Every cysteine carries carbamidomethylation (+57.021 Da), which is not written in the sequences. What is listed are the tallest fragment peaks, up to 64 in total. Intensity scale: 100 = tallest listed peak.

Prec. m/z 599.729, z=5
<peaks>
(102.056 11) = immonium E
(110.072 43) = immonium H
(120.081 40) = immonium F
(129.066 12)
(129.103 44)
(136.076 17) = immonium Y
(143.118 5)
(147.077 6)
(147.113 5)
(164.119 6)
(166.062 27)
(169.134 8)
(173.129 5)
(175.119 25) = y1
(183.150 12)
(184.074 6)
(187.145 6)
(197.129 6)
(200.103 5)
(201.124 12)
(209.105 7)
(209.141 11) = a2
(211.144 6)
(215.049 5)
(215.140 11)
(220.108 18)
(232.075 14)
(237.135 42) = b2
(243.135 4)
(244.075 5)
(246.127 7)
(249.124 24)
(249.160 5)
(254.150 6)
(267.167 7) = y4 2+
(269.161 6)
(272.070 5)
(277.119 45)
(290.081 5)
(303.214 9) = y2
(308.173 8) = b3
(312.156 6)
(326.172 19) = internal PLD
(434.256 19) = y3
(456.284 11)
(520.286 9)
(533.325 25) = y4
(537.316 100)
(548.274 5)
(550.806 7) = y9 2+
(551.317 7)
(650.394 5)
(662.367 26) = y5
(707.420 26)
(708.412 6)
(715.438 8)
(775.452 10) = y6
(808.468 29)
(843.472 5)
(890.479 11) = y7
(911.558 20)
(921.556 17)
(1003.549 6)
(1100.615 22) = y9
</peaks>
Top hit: VHACLYFIRPTGHTLKPLDIEVMKR, probability 90%
PTMs: only the fixed ones
Chemical formula: C136H220N38O34S2
Monoisotopic mass: 2993.6096 Da
Explained intensity: 37%
Bonds covered: 10 of 24
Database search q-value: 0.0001
From protein: Cell division control protein 12 (NCU03795, Q1K7H5)
Organism: Neurospora crassa
Neutral mass: 2993.609 Da
Order taken from the database: V1-H2, C4-K16, P17-L18

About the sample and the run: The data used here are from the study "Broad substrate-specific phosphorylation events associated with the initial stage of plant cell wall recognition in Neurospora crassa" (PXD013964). Biological source: Neurospora crassa. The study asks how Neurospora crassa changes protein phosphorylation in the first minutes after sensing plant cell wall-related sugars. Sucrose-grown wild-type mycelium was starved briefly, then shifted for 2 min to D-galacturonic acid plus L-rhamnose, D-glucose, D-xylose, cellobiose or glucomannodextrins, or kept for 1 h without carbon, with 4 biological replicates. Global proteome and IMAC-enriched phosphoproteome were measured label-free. Conditions of this sample: strain: FGSC 2489; genotype: wild type; medium: Vogel's salts, pre-grown on 2% sucrose; treatment: D-galacturonic acid + L-rhamnose; dose: 1 mM each; time: 2 minute. Protein digestion was performed with trypsin. Instrument for these spectra: Q Exactive.